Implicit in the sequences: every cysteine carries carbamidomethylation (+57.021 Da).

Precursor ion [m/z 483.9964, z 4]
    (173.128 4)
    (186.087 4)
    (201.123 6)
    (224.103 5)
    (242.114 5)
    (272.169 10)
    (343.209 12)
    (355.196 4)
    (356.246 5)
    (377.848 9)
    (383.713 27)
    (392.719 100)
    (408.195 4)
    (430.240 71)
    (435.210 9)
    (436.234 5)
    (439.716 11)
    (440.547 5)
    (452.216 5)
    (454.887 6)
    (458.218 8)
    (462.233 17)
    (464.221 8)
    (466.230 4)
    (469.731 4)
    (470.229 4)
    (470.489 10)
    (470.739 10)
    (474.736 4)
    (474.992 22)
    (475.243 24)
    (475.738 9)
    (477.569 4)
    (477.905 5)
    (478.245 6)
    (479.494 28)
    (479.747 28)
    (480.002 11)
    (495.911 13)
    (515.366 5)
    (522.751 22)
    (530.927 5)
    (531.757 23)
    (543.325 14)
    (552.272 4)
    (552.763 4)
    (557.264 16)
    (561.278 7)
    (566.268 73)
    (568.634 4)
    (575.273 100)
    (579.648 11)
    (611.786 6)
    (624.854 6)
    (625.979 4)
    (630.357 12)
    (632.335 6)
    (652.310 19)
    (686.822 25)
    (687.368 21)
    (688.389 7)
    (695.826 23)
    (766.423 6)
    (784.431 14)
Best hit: HSRAPQGSGPSSPGSLSAPR
Probability correct: 99%
Elemental formula: C79H129N29O28; Calculated mass: 1931.9562 Da; Error: +0.2 ppm; Intensity explained: 70%; Backbone bonds with an ion: 9 of 19; Measured neutral mass: 1931.956 Da; Order not shown by the fragments: H1-G9, P13-G14, P19-R20
Interpreted peaks: 272.169 [y(2)] | 343.209 [y(3)] | 430.240 [y(4)] | 543.325 [y(5)] | 630.357 [y(6)] | 784.431 [y(8)] | 392.719 [y(8)++] | 436.234 [y(9)++] | 479.747 [y(10)++] | 439.716 [b(9)++] | 531.757 [b(11)++] | 575.273 [b(12)++] | 652.310 [b(14)++] | 435.210 [b(14)+++] | 695.826 [b(15)++] | 464.221 [b(15)+++] | 530.927 [b(17)+++] | 766.423 [y(8)-H2O] | 383.713 [y(8)-H2O++] | 522.751 [b(11)-H2O++] | 566.268 [b(12)-H2O++] | 686.822 [b(15)-H2O++] | 479.494 [precursor-H2O++++] | 173.128 [SL-CO internal] | 186.087 [QG internal] | 201.123 [SL internal] | 224.103 [SGP-H2O internal] | 242.114 [SGP internal] | 355.196 [PGSL internal]

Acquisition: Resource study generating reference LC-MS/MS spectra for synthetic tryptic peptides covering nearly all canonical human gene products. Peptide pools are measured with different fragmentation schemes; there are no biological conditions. Sample conditions: run type: standard. Fragmentation technique: HCD. Source: synthetic peptides.